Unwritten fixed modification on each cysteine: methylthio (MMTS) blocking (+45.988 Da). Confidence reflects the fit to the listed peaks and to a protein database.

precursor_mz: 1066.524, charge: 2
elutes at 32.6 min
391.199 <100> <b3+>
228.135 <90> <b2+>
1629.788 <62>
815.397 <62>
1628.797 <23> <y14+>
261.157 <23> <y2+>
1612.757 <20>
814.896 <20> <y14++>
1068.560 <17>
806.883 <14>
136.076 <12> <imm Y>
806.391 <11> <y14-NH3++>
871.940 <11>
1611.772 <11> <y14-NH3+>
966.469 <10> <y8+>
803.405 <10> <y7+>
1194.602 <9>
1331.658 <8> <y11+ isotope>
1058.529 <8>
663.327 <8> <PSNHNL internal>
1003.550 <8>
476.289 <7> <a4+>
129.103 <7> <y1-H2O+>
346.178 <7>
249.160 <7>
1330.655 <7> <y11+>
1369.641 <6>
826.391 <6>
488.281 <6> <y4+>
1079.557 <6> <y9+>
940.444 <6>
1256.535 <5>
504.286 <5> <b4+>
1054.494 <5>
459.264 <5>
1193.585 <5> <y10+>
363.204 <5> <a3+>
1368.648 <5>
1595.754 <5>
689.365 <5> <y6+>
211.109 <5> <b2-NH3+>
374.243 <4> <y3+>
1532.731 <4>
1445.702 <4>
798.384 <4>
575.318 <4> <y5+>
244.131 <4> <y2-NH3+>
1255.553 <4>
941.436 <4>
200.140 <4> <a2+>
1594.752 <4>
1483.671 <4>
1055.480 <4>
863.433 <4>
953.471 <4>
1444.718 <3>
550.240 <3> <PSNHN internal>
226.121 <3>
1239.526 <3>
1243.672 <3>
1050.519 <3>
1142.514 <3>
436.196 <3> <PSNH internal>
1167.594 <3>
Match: LNYIPSNHNLYNNSNINK - 0.90
PTMs: none
Share of listed intensity explained: 55%
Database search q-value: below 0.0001
Taxon: Saccharomyces cerevisiae
Residues the ladder does not order: L1-N2, P5-N7, N17-K18

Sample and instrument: Source species: Saccharomyces cerevisiae. Sample details: material: mitochondria; method: Orbitrap Exploris 480, DDA positive mode. Proteolytic enzyme: trypsin.